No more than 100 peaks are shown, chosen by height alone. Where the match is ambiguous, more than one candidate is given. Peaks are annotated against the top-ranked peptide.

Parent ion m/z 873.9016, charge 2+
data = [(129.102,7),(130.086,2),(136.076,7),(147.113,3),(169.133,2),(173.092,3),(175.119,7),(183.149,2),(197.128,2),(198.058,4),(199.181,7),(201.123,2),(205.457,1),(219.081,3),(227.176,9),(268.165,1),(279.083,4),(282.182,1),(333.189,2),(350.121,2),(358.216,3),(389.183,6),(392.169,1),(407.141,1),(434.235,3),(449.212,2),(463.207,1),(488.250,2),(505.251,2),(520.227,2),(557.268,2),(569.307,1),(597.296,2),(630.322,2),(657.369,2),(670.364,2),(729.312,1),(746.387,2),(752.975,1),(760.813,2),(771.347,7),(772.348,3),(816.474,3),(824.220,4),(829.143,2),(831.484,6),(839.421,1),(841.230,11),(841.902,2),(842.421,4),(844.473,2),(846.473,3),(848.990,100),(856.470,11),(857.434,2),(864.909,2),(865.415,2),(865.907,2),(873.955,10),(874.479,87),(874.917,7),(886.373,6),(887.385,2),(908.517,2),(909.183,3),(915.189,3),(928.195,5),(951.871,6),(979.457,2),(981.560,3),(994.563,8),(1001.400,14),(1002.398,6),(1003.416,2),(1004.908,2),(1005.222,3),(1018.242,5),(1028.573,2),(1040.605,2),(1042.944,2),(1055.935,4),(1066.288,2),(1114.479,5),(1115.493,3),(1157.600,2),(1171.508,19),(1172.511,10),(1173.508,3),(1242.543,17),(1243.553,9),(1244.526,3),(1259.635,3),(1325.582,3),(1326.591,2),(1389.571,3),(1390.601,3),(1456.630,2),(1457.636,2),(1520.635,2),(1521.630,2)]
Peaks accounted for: y1+ +R 175.119, y3+ +SA 333.189, y4+ +T 434.235, y5+ +Y 597.296, y6+ +C[Propionamide] 771.347, y7+ +D 886.373, y8+ +D 1001.400, y9+ +I 1114.479, y10+ +G 1171.508, y11+ +A 1242.543, y12+ +M[Oxidation] 1389.571, y13++ +M 760.813, b2+ +LL 227.176, b3+ +M 358.216, b4+ +M[Oxidation] 505.251, y12-CH4SO+ 1325.582, y13-CH4SO+ 1456.630, a2+ 199.181, prec-CH4SO++ 841.902, int MM[Oxidation]A 350.121, int M[Oxidation]AGI 389.183, int LMM[Oxidation] 392.169, int MM[Oxidation]AG 407.141, int LMM[Oxidation]A 463.207, imm. Y 136.076, y6+ isotope 772.348, y8+ isotope 1002.398, y10+ isotope 1172.511, y10+ 2nd isotope 1173.508, y11+ isotope 1243.553, y12-CH4SO+ isotope 1326.591, y13-CH4SO+ isotope 1457.636
Possible sequences:
- LLMM[Oxidation]AGIDDC[Propionamide]YTSAR (prob. 90%)
PTMs: oxidation on M4 and propionamide on C10
Chemical formula: C72H119N19O25S3
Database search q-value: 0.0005
Source protein: Small ribosomal subunit protein uS5 (RPS2, P15880)
Residues: 213-227
Species: Homo sapiens
Measured neutral mass: 1745.789 Da

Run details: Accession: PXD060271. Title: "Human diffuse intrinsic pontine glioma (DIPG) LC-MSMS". The specimen is from Homo sapiens. Whole cell lysates pulled down with anti-Flag affinity gel; eluates run on SDS-PAGE, Coomassie-stained, all bands excised and in-gel digested; LC-MS/MS on Q Exactive HF; proteins searched against human UniProt at 1% FDR. Conditions of this sample: material: cells; extract: anti-Flag immunoprecipitation. Peptides were produced with trypsin as the protease. MS/MS on Q Exactive HF, fragmentation by HCD.